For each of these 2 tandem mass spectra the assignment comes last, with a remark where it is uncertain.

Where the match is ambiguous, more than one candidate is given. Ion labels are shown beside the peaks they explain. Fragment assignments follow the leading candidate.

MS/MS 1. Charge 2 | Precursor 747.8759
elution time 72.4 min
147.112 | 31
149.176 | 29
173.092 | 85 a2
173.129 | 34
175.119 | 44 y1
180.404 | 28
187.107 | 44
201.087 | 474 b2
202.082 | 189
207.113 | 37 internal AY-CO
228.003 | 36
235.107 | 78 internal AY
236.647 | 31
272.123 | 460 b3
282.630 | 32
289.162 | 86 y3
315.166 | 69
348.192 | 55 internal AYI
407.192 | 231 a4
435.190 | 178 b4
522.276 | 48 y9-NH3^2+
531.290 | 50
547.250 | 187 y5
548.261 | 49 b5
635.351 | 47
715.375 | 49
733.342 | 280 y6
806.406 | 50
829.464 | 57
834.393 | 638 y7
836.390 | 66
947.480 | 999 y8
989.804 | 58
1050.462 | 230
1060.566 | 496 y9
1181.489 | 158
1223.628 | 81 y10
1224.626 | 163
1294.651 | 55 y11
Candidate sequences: {"AEAYILTK[+58.0055]EEGGR": "75%", "something unlisted": "25%"}

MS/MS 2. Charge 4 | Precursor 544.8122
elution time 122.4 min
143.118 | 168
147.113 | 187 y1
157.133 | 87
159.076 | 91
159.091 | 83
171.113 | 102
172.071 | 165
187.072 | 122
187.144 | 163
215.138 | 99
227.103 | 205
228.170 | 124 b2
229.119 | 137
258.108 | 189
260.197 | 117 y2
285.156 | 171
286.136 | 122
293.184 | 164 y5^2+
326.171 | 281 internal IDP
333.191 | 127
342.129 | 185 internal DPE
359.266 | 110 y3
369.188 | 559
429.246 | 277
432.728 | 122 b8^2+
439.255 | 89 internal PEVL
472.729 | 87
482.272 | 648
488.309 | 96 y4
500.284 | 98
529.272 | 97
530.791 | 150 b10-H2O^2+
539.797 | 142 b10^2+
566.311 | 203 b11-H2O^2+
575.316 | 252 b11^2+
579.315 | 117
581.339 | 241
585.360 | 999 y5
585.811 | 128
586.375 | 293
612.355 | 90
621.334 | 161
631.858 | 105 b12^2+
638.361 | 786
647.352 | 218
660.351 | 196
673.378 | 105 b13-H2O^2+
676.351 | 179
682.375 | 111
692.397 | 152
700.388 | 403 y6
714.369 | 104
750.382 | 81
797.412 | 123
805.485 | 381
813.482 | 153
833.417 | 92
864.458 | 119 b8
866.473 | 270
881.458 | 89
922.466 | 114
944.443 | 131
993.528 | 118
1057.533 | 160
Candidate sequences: {"VKVN[+0.9840]GDHLITALTIDPEVLK": "80%", "something unlisted": "20%"}

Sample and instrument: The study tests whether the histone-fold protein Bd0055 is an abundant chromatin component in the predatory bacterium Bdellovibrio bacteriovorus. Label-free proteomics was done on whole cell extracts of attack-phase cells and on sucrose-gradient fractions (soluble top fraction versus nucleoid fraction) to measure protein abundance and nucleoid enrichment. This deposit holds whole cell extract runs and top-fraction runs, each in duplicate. Conditions of this sample: organism: Bdellovibrio bacteriovorus; material: cells; extract: whole cell extract; method: Q Exactive, HCD, 120 min gradient. Proteolysis was carried out with trypsin. Fragmentation used: HCD.